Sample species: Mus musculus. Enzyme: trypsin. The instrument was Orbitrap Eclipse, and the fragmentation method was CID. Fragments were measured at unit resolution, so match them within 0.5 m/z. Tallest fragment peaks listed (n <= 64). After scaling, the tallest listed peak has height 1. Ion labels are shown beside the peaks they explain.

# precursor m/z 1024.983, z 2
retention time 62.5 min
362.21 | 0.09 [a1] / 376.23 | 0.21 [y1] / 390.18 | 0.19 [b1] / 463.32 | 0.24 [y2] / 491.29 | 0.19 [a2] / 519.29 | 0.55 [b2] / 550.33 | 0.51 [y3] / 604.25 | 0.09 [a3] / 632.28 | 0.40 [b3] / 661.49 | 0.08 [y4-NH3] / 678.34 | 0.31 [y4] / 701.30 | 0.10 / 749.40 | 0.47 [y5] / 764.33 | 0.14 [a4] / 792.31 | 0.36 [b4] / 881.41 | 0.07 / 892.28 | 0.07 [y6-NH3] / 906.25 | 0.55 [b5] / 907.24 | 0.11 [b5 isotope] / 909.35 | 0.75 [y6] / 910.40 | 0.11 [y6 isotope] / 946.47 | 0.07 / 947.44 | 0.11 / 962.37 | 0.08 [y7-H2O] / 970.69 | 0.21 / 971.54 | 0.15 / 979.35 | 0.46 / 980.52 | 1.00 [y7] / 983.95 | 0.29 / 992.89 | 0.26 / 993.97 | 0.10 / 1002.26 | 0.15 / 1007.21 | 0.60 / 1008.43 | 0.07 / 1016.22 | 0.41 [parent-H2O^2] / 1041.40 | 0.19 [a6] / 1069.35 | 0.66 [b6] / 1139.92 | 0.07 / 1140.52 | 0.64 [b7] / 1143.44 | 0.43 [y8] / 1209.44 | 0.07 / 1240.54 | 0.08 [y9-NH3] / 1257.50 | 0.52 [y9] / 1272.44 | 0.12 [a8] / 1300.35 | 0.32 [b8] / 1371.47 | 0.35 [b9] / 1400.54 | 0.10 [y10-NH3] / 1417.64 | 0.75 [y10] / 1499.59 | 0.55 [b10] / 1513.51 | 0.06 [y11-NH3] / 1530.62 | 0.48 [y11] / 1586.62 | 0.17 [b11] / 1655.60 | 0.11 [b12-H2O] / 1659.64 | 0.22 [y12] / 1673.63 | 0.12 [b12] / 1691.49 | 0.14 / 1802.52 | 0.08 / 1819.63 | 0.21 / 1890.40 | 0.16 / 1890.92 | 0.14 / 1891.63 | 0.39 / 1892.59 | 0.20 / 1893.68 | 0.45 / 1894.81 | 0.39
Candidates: {"[+229.1629]-C[+57.0215]ELC[+57.0215]NYAC[+57.0215]AQSSK[+229.1629]": "very high"}
Modified residues: a TMT 6/10/11-plex tag on the N-terminus, carbamidomethylation on C1, carbamidomethylation on C4, carbamidomethylation on C8 and a TMT 6/10/11-plex tag on K13
Elemental formula: C78[13C]8H139N21[15N]2O28S3
Calculated mass: 2047.9531 Da
Intensity explained: 72%
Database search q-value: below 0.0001
Neutral mass: 2047.951 Da
Stretches of unproven order: none